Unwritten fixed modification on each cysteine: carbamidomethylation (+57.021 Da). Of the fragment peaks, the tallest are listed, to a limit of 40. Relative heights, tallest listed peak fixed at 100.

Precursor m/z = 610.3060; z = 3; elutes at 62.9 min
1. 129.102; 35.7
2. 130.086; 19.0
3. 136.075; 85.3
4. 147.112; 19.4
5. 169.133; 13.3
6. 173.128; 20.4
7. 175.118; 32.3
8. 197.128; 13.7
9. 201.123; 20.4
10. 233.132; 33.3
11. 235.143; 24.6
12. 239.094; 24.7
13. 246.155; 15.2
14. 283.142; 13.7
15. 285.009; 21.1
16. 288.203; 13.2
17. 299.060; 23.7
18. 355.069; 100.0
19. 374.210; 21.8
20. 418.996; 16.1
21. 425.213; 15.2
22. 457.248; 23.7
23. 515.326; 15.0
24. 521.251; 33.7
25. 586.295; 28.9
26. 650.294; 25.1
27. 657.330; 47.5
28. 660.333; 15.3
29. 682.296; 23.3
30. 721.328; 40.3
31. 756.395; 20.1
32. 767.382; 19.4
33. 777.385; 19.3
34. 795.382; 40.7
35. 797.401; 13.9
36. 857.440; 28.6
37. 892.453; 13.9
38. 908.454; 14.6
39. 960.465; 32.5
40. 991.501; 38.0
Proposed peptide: LSSHPCIITVAEM[Oxidation]GAAR [high]
Modified residues: oxidation on M13
Monoisotopic mass: 1827.8971 Da
Matched intensity: 47%
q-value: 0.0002
Taxon: Mytilus edulis
Precursor neutral mass: 1827.896 Da
Ion assignments:
1. 129.102; 35.7 <none>
2. 130.086; 19.0 <none>
3. 136.075; 85.3 <none>
4. 147.112; 19.4 <none>
5. 169.133; 13.3 <none>
6. 173.128; 20.4 <a2+>
7. 175.118; 32.3 <y1+>
8. 197.128; 13.7 <none>
9. 201.123; 20.4 <b2+>
10. 233.132; 33.3 <none>
11. 235.143; 24.6 <none>
12. 239.094; 24.7 <none>
13. 246.155; 15.2 <y2+>
14. 283.142; 13.7 <none>
15. 285.009; 21.1 <none>
16. 288.203; 13.2 <none>
17. 299.060; 23.7 <none>
18. 355.069; 100.0 <none>
19. 374.210; 21.8 <y4+>
20. 418.996; 16.1 <none>
21. 425.213; 15.2 <b4+>
22. 457.248; 23.7 <y5-CH4SO+>
23. 515.326; 15.0 <none>
24. 521.251; 33.7 <y5+>
25. 586.295; 28.9 <y6-CH4SO+>
26. 650.294; 25.1 <y6+>
27. 657.330; 47.5 <y7-CH4SO+>
28. 660.333; 15.3 <none>
29. 682.296; 23.3 <b6+>
30. 721.328; 40.3 <y7+>
31. 756.395; 20.1 <y8-CH4SO+>
32. 767.382; 19.4 <a7+>
33. 777.385; 19.3 <none>
34. 795.382; 40.7 <b7+>
35. 797.401; 13.9 <none>
36. 857.440; 28.6 <y9-CH4SO+>
37. 892.453; 13.9 <none>
38. 908.454; 14.6 <b8+>
39. 960.465; 32.5 <none>
40. 991.501; 38.0 <b9-H2O+>

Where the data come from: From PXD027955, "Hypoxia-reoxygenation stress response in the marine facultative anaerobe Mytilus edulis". The sample is from Mytilus edulis. Sample conditions: material: digestive gland mitochondria; extract: phosphoprotein enrichment; treatment: normoxic control. The digestion used trypsin. The instrument in this experiment was Q Exactive.